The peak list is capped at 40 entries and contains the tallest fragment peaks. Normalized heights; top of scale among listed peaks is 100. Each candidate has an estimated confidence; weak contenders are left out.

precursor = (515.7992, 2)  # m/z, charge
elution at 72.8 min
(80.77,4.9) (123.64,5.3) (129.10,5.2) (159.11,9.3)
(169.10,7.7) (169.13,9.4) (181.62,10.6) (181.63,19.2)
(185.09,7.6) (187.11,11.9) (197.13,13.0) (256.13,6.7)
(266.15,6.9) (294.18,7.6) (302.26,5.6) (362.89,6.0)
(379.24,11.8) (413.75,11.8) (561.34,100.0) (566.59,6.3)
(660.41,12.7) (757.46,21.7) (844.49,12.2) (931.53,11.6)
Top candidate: VSSPVPGLFK - confident, 99%
Mods: none
Monoisotopic mass: 1029.5859 Da
Share of listed intensity explained: 78%
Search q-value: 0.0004
Measured neutral mass: 1029.584 Da
Specificity: one end was not made by the enzyme
Fragment matches:
(80.77,4.9)(?) (123.64,5.3)(?) (129.10,5.2)(?) (159.11,9.3)(a2)
(169.10,7.7)(b2-H2O) (169.13,9.4)(internal PV-CO) (181.62,10.6)(?) (181.63,19.2)(?)
(185.09,7.6)(internal SP) (187.11,11.9)(b2) (197.13,13.0)(internal PV) (256.13,6.7)(b3-H2O)
(266.15,6.9)(?) (294.18,7.6)(y2) (302.26,5.6)(?) (362.89,6.0)(?)
(379.24,11.8)(y7 2+) (413.75,11.8)(y8-H2O 2+) (561.34,100.0)(y5) (566.59,6.3)(?)
(660.41,12.7)(y6) (757.46,21.7)(y7) (844.49,12.2)(y8) (931.53,11.6)(y9)

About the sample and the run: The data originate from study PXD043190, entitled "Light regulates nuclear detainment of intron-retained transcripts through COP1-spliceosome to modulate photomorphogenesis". The sample material stems from Arabidopsis thaliana. Recorded for this sample: genotype: DCS3 overexpression (HA tag); treatment: immunoprecipitation bait DCS3 (HA tag). Digested with trypsin. Spectra were acquired by HCD fragmentation; the instrument was Orbitrap Fusion.